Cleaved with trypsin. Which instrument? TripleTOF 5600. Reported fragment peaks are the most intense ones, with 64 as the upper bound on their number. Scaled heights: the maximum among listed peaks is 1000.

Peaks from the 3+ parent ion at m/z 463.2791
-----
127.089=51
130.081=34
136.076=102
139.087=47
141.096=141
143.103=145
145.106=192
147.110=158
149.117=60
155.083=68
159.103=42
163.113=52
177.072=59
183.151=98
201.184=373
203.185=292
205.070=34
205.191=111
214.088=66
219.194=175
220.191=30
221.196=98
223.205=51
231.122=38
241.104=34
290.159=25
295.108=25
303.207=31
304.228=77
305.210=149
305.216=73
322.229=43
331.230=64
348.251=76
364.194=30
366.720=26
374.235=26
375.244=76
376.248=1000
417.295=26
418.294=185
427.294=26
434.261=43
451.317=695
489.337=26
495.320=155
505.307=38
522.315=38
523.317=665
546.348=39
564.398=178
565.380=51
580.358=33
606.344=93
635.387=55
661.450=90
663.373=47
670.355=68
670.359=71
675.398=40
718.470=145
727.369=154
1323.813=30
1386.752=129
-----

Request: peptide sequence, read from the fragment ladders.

The 3+ precursor at m/z 463.2791 corresponds to a neutral mass of 1386.815 Da.

y series, reading in from the C-terminus, initial value water plus a proton (19.018):
y1 451.317: +432.299 = K(+304.21)
y2 564.398: +113.081 = L/I
y3 661.450: +97.052 = P
y4 718.470: +57.020 = G
MH+ exceeds the last y ion by 669.35, corresponding to a stretch that the mass alone does not identify

From a start of one proton (1.007), the b ions read from the N-terminal end:
b1 376.248: +375.241 = A with the terminal +304.21
b2 523.317: +147.069 = F
b3 670.355: +147.038 = M(+15.99)
b4 727.369: +57.014 = G
Last b -> MH+ - H2O (whole peptide): 642.44 = a stretch that the mass alone does not identify

It matches [iTRAQ8plex]-AFM[Oxidation]GPLK[iTRAQ8plex], which is 1386.815 Da by calculation. These steps cannot tell L from I.

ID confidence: 0.99
Ions assigned:
155.083: internal GP
295.108: internal FM[Oxidation]
305.210: tag ion
331.230: y3++
348.251: a1
376.248: b1
451.317: y1
495.320: a2
505.307: b2-H2O
523.317: b2
564.398: y2
661.450: y3
663.373: b4-CH4SO
670.355: b3
718.470: y4
727.369: b4